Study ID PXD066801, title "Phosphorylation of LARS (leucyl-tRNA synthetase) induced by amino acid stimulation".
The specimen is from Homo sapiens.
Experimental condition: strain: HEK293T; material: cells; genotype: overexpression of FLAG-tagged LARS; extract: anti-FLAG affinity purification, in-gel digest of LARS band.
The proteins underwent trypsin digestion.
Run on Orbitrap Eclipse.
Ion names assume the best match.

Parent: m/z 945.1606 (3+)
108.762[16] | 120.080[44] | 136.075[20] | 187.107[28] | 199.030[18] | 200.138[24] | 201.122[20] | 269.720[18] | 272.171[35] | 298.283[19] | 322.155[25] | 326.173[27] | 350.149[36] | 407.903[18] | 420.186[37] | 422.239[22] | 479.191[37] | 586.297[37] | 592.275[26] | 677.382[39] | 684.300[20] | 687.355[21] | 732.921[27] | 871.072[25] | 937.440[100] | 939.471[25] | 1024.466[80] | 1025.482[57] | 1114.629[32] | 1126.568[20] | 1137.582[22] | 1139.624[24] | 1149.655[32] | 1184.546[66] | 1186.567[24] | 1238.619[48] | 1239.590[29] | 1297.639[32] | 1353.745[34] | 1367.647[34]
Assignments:
420.186 y3 +HTY
937.440 y8
1024.466 y9 +S
1238.619 y11 +TI
1367.647 y12 +E
1149.655 b11
1353.745 b13 +GF
677.382 b13++
187.107 a2
939.471 prec-NH3+++
201.122 internal IS
120.080 imm(F)
136.075 imm(Y)
First choice: DVPLTIKDPAVGFLETISPGYSIHTY
Probability correct: 90%
Matched intensity: 42%; Cleavages seen: 7 of 25; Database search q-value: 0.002; Protein: Lysosomal acid glucosylceramidase (GBA1, P04062)